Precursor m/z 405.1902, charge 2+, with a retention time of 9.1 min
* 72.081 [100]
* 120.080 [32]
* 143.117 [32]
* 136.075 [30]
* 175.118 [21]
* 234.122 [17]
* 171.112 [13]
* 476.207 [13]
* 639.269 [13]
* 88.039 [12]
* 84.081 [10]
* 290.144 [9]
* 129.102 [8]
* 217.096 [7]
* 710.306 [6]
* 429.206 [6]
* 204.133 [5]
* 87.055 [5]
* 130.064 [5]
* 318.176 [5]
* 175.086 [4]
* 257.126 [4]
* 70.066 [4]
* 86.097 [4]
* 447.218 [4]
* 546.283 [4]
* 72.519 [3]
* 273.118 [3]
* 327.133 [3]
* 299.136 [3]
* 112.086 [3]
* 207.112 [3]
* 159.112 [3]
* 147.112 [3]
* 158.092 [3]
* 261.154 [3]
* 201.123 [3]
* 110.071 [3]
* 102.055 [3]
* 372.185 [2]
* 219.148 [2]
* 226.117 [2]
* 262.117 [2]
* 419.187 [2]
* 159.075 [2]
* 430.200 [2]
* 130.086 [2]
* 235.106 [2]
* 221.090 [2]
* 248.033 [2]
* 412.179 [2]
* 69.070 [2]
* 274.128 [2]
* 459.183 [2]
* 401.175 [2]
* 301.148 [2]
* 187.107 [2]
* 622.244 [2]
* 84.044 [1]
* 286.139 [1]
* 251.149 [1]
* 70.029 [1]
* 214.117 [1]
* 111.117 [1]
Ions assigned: imm. V (72.081), a2 (143.117), imm. Y (136.075), y1 (175.118), b2 (171.112), y4 (476.207), y5 (639.269), imm. D (88.039), y2 (290.144), y6 (710.306), y2-NH3 (273.118), imm. R-NH3 (112.086), int(AY-CO) (207.112), y1-NH3 (158.092), imm. E (102.055), y3 (419.187), int(AY) (235.106), int(YG) (221.090), y4-NH3 (459.183), y3-H2O (401.175), y5-NH3 (622.244), imm. E-H2O (84.044)
Shortlist:
1) VAYGEDR, probability 0.99
Modified residues: none | Formula: C34H52N10O13 | Calculated monoisotopic mass: 808.3715 Da | Precursor error: -7.0 ppm | Explained intensity: 61% | Protein match: Putative Acriflavine resistance protein A (NITMOv2_2411, A0A0K2GCZ0) | Residues: 79-85 | Taxon: Nitrospira moscoviensis | Observed mass: 808.366 Da | Residues the ladder does not order: none

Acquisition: Origin (species): Nitrospira moscoviensis. Sample conditions: run type: fraction series; strain: M-1; genome: NZ_CP011801.1; material: cells; medium: NOB mineral salts medium with nitrite; setting: membrane bioreactor, steady state; extract: soluble protein fraction, high pH reversed-phase fractionated; fraction: high pH fraction 1. Protease for the digest: trypsin. Recorded on Q Exactive.